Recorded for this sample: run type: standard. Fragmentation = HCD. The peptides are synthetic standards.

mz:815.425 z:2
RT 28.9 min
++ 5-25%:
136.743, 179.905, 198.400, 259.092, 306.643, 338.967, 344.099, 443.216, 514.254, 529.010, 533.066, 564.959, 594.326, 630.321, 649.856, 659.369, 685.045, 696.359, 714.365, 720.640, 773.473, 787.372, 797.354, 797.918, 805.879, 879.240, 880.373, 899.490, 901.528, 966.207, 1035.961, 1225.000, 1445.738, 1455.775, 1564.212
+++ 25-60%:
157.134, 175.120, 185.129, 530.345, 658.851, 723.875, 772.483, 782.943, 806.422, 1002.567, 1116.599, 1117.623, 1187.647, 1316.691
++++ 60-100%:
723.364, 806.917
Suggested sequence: ALEEANTELENKIR
Est. probability: 0.99
Competing matches: -
Chemical formula: C68H116N20O26
Theoretical neutral mass: 1628.8370 Da
Stretches of unproven order: A1-L2, L9-E10, N11-I13
Peak labels: 157.134 = a2, 175.120 = y1, 185.129 = b2, 259.092 = int EE, 443.216 = b4, 514.254 = b5, 530.345 = y4, 594.326 = y10++, 658.851 = y11++, 714.365 = y12-H2O++, 723.364 = y12++, 772.483 = y6, 806.422 = prec-H2O++, 806.917 = prec-NH3++, 901.528 = y7, 1002.567 = y8, 1116.599 = y9, 1187.647 = y10, 1316.691 = y11, 1445.738 = y12